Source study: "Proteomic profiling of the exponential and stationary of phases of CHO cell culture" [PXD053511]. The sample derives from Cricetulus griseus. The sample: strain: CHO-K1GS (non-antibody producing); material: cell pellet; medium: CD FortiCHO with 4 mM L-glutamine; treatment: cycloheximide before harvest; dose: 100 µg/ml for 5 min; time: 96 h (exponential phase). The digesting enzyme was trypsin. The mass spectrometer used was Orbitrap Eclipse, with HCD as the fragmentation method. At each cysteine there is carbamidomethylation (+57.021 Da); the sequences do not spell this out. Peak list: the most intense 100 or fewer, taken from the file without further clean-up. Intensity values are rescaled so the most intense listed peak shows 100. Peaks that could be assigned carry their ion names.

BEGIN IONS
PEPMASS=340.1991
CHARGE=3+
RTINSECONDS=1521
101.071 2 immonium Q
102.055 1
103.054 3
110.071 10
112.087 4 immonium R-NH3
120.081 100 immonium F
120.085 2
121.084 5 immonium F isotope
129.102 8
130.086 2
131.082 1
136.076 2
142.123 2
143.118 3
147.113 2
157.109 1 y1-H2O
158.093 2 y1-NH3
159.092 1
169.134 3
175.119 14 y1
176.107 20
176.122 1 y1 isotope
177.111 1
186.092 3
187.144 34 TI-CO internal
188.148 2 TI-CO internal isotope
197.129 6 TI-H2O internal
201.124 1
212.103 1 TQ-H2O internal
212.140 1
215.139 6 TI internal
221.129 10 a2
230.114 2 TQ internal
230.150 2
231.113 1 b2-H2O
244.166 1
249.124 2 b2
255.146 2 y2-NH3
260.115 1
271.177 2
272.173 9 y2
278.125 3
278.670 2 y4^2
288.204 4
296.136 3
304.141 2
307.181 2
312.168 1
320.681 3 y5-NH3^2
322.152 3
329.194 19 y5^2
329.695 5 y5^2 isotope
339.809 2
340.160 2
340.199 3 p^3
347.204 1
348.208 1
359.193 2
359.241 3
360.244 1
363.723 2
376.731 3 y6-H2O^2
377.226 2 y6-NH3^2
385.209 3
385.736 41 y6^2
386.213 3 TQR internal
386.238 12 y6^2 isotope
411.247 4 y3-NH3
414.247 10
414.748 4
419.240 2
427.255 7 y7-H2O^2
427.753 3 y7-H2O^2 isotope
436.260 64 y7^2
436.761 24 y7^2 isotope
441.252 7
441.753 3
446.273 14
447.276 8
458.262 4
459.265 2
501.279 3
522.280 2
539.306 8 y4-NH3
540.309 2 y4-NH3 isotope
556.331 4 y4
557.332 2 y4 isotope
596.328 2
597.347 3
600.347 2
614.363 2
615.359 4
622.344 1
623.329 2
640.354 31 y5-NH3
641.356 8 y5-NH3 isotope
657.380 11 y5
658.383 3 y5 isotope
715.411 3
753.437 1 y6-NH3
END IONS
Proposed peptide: FTITQRPR
Confidence in the match: 0.99
Not ruled out: -
Mods: none
Chemical formula: C45H75N15O12
Calculated mass: 1017.5720 Da
Share of listed intensity explained: 71%
Backbone bonds with an ion: 6 of 7
From protein: Basement membrane-specific heparan sulfate proteoglycan core protein (Hspg2, A0A8C2N3A8)
Organism: Cricetulus griseus
Observed mass: 1017.575 Da
Residues the ladder does not order: Q5-R6